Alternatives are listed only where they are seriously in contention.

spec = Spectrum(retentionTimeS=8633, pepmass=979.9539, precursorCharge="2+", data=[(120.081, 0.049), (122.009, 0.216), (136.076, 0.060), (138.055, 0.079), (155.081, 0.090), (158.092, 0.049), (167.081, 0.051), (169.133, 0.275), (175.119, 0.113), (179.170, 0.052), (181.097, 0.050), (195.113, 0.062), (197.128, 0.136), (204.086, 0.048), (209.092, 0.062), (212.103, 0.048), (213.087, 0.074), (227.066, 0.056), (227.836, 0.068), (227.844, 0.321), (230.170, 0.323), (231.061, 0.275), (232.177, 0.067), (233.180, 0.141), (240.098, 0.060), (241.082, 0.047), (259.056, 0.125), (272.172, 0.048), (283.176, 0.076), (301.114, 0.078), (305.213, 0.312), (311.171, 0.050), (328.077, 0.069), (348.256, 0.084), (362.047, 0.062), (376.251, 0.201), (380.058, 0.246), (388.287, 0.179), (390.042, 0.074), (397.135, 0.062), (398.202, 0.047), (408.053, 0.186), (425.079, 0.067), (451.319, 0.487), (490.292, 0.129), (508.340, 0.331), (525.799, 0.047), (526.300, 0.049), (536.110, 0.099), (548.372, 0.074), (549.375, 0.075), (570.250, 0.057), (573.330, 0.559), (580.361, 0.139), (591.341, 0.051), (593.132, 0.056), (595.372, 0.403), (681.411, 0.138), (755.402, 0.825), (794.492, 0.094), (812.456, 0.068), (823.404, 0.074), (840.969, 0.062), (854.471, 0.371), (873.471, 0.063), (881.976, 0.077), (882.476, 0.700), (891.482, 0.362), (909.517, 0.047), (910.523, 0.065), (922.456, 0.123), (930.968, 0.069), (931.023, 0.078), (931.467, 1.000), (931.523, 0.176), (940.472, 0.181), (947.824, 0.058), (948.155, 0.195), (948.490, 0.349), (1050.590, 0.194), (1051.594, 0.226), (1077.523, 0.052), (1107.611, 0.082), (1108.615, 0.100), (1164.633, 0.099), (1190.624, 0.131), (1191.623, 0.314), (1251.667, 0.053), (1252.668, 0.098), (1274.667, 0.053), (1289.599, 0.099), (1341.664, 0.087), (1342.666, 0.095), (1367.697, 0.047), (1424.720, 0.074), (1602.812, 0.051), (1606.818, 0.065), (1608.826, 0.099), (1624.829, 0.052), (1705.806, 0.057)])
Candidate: (tmtpro)-ANT(ph)PDS(ph)DITEK(tmtpro), probability 0.90
Modified residues: a TMTpro tag on the N-terminus, phosphorylation on T3, phosphorylation on S6 and a TMTpro tag on K11
Elemental formula: C64[13C]14H131N15[15N]4O34P2
Mass error: +0.0 ppm
Intensity explained: 16%
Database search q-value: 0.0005
Source protein: SWI/SNF-related matrix-associated actin-dependent regulator of chromatin subfamily A containing DEAD/H box 1 (SMARCAD1, Q9H4L7)
Neutral mass: 1957.893 Da
Order not shown by the fragments: T3-S6
What each peak is:
- whole tag, 305.213
- a1, 348.256
- b1, 376.251
- y1, 451.319
- b2, 490.292
- b3-98, 573.330
- y2, 580.361
- y3, 681.411
- y4, 794.492
- y5, 909.517
- precursor-98^2+, 930.968
- y8-98, 1190.624

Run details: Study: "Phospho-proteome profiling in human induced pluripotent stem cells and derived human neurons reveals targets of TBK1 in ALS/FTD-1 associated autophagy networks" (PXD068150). The sample was taken from Homo sapiens. The sample: method: TMTpro 18-plex, Orbitrap HCD MS2. Proteolysis was carried out with trypsin. Peptide fragmentation: HCD.